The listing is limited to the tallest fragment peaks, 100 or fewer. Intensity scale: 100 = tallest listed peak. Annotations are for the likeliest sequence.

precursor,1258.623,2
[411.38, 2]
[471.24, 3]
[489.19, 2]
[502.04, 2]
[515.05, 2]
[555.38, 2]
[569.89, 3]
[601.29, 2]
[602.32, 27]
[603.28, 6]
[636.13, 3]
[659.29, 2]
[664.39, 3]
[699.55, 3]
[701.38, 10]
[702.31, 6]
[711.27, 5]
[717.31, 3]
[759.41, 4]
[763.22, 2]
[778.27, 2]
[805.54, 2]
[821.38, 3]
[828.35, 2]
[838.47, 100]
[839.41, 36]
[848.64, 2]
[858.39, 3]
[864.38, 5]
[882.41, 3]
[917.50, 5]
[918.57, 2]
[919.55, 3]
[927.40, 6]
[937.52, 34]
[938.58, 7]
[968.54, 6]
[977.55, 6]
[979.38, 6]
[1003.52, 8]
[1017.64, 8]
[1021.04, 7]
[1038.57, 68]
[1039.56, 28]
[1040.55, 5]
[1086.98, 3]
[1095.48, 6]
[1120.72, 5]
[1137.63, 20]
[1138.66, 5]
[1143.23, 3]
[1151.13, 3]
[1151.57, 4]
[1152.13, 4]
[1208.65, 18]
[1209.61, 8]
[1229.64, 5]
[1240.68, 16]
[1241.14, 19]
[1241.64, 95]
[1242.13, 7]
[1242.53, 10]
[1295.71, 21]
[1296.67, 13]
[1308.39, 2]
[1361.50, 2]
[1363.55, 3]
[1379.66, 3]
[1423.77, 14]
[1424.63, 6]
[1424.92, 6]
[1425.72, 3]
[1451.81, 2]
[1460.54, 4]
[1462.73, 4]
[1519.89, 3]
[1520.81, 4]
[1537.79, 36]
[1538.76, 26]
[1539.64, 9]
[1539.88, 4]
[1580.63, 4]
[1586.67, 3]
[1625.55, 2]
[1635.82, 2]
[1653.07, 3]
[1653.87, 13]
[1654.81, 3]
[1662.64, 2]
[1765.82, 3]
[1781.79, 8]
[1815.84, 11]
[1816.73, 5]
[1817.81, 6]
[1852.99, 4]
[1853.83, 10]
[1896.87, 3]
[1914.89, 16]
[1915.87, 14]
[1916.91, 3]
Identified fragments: y4-18 = 471.24, y4 = 489.19, y5 = 602.32, y5 iso1 = 603.28, b6 = 664.39, y6 = 701.38, y6 iso1 = 702.31, b7-18 = 717.31, y7-17 = 821.38, y7 = 838.47, y7 iso1 = 839.41, b8 = 864.38, y8-18 = 919.55, y8 = 937.52, y8 iso1 = 938.58, y18^2+ = 977.55, b9 = 979.38, y19^2+ = 1021.04, y9 = 1038.57, y9 iso1 = 1039.56, y10 = 1137.63, y10 iso1 = 1138.66, y21^2+ = 1151.13, y11 = 1208.65, y11 iso1 = 1209.61, y12 = 1295.71, y12 iso1 = 1296.67, b13-18 = 1361.50, b13 = 1379.66, y13 = 1423.77, y13 iso1 = 1424.63, y14-18 = 1519.89, y14-17 = 1520.81, y14 = 1537.79, y14 iso1 = 1538.76, y15-17 = 1635.82, y16 = 1781.79, b17 = 1815.84, b17 iso1 = 1816.73, y17 = 1852.99, b18-18 = 1896.87, b18 = 1914.89, b18 iso1 = 1915.87
Proposed peptide: SQIFSTAEDNQSAVTVHVLQGER
Reliability: high
Could also be: -
Modified residues: none | Monoisotopic mass: 2515.2303 Da | Explained intensity: 63% | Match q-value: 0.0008

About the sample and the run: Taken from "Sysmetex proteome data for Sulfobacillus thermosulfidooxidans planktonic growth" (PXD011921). Sample conditions: organism: Sulfobacillus thermosulfidooxidans; strain: DSM 9293; genome: GCF_900176145.1; material: planktonic cells. Enzyme: trypsin. What were the spectra measured on? LTQ Orbitrap Elite. Fragment masses are of low resolution, good to about 0.5 m/z.